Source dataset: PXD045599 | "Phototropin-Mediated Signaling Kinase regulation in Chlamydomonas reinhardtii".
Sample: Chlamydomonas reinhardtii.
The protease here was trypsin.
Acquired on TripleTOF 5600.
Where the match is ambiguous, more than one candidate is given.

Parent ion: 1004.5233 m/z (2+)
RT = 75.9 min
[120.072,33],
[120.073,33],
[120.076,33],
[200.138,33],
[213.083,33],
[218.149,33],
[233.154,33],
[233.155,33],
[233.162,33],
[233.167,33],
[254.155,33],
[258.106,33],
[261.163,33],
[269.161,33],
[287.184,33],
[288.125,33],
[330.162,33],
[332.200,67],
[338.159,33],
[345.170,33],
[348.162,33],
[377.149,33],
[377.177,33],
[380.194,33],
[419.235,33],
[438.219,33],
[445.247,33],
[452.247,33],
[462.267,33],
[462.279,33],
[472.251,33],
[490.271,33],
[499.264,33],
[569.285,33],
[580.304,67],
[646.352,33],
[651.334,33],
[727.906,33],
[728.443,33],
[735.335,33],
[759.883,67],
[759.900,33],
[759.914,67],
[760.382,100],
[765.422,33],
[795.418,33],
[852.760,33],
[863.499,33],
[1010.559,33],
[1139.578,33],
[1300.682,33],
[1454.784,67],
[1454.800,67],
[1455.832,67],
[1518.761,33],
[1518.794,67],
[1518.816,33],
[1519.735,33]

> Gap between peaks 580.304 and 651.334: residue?
The spacing of 71.030 matches alanine (A), whose residue mass is 71.037.

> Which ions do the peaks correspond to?
218.15 (y2 +AK), 452.25 (y4 +SF), 580.30 (y5 +Q), 651.33 (y6 +A), 863.50 (y8 +VL), 1139.58 (y10 +EM(ox)), 1518.76 (y14), 759.88 (y14^2), 795.42 (y15^2 +A), 261.16 (b2 +LF), 332.20 (b3 +A), 419.24 (b4 +S), 490.27 (b5 +A), 200.14 (y2-H2O), 1300.68 (y12-CH4SO), 472.25 (b5-H2O), 233.17 (a2), 380.19 (int PGPQ), 760.38 (y14^2 iso1)

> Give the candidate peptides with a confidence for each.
{"LFASAPGPQEM(ox)VLAQSFAK": "99%"}

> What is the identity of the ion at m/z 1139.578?
The peak at m/z 1139.578 belongs to y10, i.e. the last 10 residues (EMVLAQSFAK), charge 1+.

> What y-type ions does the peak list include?
y2, y4, y5, y6, y8, y10, y14 and y15.

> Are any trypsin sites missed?
There are none.